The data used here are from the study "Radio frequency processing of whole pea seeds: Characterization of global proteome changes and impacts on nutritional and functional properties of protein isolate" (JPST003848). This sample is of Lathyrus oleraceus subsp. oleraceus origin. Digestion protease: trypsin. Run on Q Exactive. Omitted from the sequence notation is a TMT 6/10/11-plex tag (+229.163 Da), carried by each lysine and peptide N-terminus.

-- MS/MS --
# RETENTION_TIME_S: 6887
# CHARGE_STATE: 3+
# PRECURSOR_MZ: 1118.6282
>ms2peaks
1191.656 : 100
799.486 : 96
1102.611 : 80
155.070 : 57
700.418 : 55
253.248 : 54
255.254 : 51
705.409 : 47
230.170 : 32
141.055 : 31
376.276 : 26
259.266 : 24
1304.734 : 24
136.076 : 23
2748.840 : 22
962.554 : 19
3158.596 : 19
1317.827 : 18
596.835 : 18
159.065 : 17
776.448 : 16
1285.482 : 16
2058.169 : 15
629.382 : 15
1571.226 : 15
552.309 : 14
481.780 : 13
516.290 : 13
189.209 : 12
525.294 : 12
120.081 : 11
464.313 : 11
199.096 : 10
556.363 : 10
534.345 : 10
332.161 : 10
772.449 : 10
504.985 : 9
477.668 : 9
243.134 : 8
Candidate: VGATAAVYSAAILEYLTAEVLELAGNASK
Conf.: 0.90
Modifications: only the fixed ones
Elemental formula: C146[13C]8H251N33[15N]2O47
Calculated mass: 3352.8536 Da
Mass error: +2.7 ppm
Explained intensity: 52%
Measured neutral mass: 3352.863 Da
Stretches of unproven order: V1-A5, S9-A11, L13-L23, G25-N26, A27-S28
Peak identities:
136.076: imm(Y)
230.170: tag ion
243.134: int LE
376.276: y1
534.345: y3
629.382: b5
700.418: b6
705.409: y5
776.448: y6
799.486: b7
962.554: b8
1102.611: b10-H2O
1191.656: b11
1304.734: b12